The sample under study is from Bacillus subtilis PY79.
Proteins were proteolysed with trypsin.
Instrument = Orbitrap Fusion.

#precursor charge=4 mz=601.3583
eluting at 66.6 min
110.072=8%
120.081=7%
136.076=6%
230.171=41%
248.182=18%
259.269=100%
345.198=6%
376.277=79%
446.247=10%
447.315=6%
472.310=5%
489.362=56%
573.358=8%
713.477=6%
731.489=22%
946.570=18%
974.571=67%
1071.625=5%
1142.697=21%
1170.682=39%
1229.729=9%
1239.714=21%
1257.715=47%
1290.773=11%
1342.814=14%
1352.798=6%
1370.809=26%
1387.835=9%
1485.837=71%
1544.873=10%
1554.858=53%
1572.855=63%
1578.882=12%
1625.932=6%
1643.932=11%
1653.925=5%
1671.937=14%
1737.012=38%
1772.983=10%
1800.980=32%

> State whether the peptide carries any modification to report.
Yes, the peptide bears a TMT 6/10/11-plex tag on the N-terminus, a TMT 6/10/11-plex tag on K5 and a TMT 6/10/11-plex tag on K16.

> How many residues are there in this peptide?
Peptide length = 16 residues.

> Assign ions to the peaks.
[(376.277, "y1"), (489.362, "y2"), (731.489, "y4"), (573.358, "y8++"), (345.198, "b1"), (446.247, "b2"), (974.571, "b5"), (1071.625, "b6"), (1170.682, "b7"), (1257.715, "b8"), (1370.809, "b9"), (1485.837, "b10"), (1671.937, "b12"), (1800.980, "b13"), (713.477, "y4-H2O"), (1239.714, "b8-H2O"), (1352.798, "b9-H2O"), (1554.858, "b11-H2O"), (1653.925, "b12-H2O"), (946.570, "a5"), (1142.697, "a7"), (1229.729, "a8"), (1342.814, "a9"), (1772.983, "a13"), (472.310, "int. NK[TMT6plex]"), (230.171, "tag ion")]

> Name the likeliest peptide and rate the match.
{"[TMT6plex]-DTGNK[TMT6plex]PVSLDSVELIK[TMT6plex]": "99%"}

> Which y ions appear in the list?
y1, y2, y4 and y8.